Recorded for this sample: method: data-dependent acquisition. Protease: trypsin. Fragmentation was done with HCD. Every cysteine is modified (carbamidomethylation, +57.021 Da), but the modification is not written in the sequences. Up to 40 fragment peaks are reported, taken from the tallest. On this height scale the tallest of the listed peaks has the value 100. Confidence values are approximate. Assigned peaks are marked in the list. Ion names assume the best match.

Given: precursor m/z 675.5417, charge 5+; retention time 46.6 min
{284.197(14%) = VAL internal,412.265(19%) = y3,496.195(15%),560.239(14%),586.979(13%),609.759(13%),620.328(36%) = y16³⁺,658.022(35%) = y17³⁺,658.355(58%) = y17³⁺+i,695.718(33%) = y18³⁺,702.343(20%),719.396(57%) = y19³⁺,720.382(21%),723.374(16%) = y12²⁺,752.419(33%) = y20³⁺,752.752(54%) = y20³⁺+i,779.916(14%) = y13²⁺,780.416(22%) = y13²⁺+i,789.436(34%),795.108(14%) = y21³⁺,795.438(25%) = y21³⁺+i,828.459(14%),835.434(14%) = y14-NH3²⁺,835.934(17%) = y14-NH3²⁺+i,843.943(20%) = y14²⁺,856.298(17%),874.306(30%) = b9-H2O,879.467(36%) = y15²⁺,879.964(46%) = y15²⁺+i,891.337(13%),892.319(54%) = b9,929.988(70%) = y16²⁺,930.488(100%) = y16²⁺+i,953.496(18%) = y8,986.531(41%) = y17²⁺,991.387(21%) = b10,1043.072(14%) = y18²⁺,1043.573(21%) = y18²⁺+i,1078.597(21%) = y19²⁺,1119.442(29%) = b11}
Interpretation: DAN(deam)DTGSTEVQVALLTAQINHLQGHFAEHKK [likely]
Neutral mass: 3372.672 Da